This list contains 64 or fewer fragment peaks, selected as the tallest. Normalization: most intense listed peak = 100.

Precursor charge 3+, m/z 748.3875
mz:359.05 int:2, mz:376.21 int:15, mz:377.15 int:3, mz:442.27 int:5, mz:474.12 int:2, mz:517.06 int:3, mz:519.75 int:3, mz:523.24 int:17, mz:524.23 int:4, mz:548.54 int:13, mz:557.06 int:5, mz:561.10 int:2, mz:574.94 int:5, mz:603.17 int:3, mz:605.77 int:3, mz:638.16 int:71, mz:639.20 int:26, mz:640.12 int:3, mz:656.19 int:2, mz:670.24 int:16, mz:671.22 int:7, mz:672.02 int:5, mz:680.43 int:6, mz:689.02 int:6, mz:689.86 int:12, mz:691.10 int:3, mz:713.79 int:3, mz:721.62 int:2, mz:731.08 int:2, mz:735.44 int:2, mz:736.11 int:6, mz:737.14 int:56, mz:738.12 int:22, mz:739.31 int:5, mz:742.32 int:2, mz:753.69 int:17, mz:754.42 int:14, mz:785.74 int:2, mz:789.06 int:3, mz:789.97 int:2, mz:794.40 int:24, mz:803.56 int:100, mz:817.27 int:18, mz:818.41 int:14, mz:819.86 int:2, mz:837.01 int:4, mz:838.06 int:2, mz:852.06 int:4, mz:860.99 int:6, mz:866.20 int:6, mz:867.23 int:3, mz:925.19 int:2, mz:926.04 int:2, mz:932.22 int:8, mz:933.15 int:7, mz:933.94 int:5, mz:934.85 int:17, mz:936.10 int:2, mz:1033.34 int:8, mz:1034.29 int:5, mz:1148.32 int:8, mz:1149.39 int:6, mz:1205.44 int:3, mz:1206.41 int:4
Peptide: (tmt)-VIDIFDTDGN(deam)GEVDFK(tmt) - 0.90
Chemical formula: C95[13C]8H157N19[15N]2O34; Calculated monoisotopic mass: 2242.1411 Da; Share of listed intensity explained: 77%; Bond coverage: 13 of 15; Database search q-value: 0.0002; Protein match: Calcineurin subunit B type 1 (Ppp3r1, Q63810); Taxon: Mus musculus; Observed mass: 2242.141 Da; Order not fixed by the main ion series: V1-I2, N10-G11
What each peak is:
  803.56 b13^2
  638.16 y3
  737.14 y4
  639.20 y3 isotope
  794.40 b13-18^2
  738.12 y4 isotope
  817.27 b5
  523.24 y2
  753.69 b12^2
  934.85 b15^2
  670.24 b4
  376.21 y1
  548.54 y8^2
  1148.32 b8
  932.22 b6
  1033.34 b7
  671.22 b4 isotope
  866.20 y5
  1149.39 b8 isotope
  1034.29 b7 isotope
  557.06 b3
  442.27 b2
  524.23 y2 isotope
  603.17 b9^2
  1205.44 b9
  867.23 y5 isotope
  377.15 y1 isotope
  605.77 y9^2
  713.79 y11^2
  359.05 y1-17

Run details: Source organism: Mus musculus. The protease here was trypsin. MS/MS fragmentation: CID. Expect fragment mass errors of up to 0.5 m/z.